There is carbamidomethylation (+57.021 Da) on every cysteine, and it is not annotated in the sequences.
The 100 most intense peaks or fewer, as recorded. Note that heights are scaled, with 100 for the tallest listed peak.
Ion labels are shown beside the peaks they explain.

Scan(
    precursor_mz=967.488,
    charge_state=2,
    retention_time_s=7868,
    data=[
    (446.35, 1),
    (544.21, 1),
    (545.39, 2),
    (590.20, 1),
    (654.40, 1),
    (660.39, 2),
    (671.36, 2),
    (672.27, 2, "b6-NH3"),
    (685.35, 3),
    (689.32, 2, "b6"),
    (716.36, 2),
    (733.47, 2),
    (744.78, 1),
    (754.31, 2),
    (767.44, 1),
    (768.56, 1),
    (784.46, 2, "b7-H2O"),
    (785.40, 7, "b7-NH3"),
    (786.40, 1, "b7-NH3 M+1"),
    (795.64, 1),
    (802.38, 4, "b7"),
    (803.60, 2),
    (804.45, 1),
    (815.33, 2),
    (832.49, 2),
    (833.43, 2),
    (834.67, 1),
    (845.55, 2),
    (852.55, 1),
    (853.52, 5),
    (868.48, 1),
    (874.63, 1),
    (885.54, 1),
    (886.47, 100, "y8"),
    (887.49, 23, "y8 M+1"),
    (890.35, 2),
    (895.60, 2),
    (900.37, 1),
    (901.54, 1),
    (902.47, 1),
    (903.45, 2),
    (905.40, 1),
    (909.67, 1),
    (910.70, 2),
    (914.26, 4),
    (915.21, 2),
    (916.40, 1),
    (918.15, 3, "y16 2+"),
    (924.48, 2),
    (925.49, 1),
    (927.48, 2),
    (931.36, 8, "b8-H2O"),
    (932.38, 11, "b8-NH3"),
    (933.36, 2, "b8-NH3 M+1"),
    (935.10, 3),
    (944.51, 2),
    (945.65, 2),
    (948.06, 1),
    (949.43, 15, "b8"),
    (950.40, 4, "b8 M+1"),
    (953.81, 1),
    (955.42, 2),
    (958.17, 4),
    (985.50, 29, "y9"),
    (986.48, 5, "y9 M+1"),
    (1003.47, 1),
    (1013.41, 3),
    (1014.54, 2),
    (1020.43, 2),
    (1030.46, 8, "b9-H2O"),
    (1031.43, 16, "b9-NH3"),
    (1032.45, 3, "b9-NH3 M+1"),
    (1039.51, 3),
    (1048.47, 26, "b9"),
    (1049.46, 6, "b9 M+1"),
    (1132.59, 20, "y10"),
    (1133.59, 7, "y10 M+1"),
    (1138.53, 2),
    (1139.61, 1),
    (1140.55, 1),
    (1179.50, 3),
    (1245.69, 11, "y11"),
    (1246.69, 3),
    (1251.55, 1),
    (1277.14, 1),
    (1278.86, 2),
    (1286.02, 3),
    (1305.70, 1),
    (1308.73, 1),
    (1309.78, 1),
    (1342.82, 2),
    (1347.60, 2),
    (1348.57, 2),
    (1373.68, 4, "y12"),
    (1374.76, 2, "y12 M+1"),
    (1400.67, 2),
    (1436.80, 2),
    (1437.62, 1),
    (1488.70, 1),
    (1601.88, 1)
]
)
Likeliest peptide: VSENMQLFVPEDVLTGR (confidence 0.99)
Modified residues: none
Intensity explained: 71%
Observed mass: 1932.961 Da
Order not fixed by the main ion series: S2-M5, P10-R17

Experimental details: The sample material stems from Magallana gigas. Proteolysis: trypsin. The experiment used CID for fragmentation. Fragment tolerance: 0.5 m/z.